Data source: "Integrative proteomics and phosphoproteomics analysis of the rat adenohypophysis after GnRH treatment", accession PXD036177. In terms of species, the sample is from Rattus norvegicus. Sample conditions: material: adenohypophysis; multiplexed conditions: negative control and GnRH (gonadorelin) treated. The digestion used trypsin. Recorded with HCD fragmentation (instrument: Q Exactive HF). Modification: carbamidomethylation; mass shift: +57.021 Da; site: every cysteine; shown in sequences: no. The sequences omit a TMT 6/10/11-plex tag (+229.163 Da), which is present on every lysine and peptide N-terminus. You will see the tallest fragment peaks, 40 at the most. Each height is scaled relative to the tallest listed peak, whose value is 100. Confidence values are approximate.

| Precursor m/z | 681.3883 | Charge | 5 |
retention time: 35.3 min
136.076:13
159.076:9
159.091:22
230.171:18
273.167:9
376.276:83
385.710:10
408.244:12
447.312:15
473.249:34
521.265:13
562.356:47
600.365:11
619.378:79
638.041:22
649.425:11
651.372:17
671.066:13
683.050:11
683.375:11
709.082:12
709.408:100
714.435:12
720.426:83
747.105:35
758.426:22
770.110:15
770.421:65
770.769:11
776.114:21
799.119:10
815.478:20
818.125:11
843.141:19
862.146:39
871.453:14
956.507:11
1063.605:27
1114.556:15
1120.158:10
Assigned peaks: 376.276 y1 +K, 562.356 y2 +W, 619.378 y3 +G, 720.426 y4 +T, 638.041 b11+++, 671.066 b12+++ +V, 1063.605 b13++ +D, 709.408 b13+++, 1120.158 b14++ +I, 747.105 b14+++, 776.114 b15+++ +S, 843.141 b18+++ +SGG, 862.146 b19+++ +G, 273.167 y2-NH3++, 159.076 internal TG, 159.091 imm(W), 230.171 intact tag
Best hit: KTPVKEPNSENVDISSGGGVTGWK
Assignment confidence: 0.90
PTMs: only the fixed ones
Calculated monoisotopic mass: 3401.8966 Da
Bond coverage: 11 of 23
Order not fixed by the main ion series: K1-N11, S16-G18